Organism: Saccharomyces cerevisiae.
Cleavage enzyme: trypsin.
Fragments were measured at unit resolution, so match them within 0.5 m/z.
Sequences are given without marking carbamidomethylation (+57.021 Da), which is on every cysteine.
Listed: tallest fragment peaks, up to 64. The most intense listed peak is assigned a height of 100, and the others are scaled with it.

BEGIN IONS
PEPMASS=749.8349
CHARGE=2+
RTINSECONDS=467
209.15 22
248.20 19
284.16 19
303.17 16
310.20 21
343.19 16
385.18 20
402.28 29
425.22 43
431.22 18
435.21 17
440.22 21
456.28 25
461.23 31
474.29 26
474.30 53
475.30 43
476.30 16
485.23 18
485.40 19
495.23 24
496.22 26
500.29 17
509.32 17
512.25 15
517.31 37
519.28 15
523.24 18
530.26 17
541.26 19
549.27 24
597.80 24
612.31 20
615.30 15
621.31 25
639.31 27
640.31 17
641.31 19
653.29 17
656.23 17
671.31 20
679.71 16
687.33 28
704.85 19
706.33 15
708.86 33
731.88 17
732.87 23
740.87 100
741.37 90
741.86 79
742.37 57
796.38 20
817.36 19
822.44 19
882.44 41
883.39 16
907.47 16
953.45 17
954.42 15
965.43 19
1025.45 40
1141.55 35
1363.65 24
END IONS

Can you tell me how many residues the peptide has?
The peptide is 14 residues long.

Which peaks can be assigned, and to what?
740.87: precursor-H2O^2; 474.30: y4; 425.22: b4; 1025.45: b10; 639.31: b6; 456.28: y4-H2O; 621.31: b6-H2O; 209.15: b2; 310.20: b3; 248.20: y2; 512.25: a5

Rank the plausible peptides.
{"HATDDVEDAAPETK": "very strong"}

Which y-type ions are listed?
y2 and y4.

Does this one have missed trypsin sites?
There are none.